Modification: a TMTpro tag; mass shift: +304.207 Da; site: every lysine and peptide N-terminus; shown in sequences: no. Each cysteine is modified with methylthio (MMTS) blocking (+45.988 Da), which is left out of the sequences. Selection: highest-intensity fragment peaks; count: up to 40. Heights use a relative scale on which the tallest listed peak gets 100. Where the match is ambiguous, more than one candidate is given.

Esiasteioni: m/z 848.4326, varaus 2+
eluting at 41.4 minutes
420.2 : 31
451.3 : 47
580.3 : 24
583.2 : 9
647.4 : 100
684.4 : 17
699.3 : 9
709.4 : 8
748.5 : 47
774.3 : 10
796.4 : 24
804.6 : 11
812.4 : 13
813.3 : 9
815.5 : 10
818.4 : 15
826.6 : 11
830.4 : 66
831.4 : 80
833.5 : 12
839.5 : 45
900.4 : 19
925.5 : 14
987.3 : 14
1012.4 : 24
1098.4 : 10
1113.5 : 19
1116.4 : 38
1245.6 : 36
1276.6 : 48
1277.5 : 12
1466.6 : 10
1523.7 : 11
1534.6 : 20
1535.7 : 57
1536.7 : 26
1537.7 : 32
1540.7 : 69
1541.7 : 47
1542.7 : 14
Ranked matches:
#1 DYTSESEEK (confidence 99%)
Calculated monoisotopic mass: 1694.8496 Da
Precursor mass error: +0.6 ppm
Share of listed intensity explained: 39%
Cleavages seen: 8 of 8
Observed mass: 1694.851 Da
Fragment ions:
m/z 451.3: y1
m/z 580.3: y2
m/z 709.4: y3
m/z 796.4: y4
m/z 925.5: y5
m/z 1012.4: y6
m/z 1113.5: y7
m/z 1276.6: y8
m/z 420.2: b1
m/z 583.2: b2
m/z 684.4: b3
m/z 900.4: b5
m/z 987.3: b6
m/z 1116.4: b7
m/z 1245.6: b8
m/z 1098.4: b7-H2O
m/z 839.5: precursor-H2O++
m/z 1277.5: y8 isotope

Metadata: The material is from Homo sapiens. Experimental condition: strain: neuroblastoma cell line expressing inducible ALK-BirA*; material: cells; extract: streptavidin pull-down of biotinylated proteins. Protease for the digest: trypsin. Note that the data were acquired on Orbitrap Fusion Lumos with CID fragmentation. Expect fragment mass errors of up to 0.5 m/z.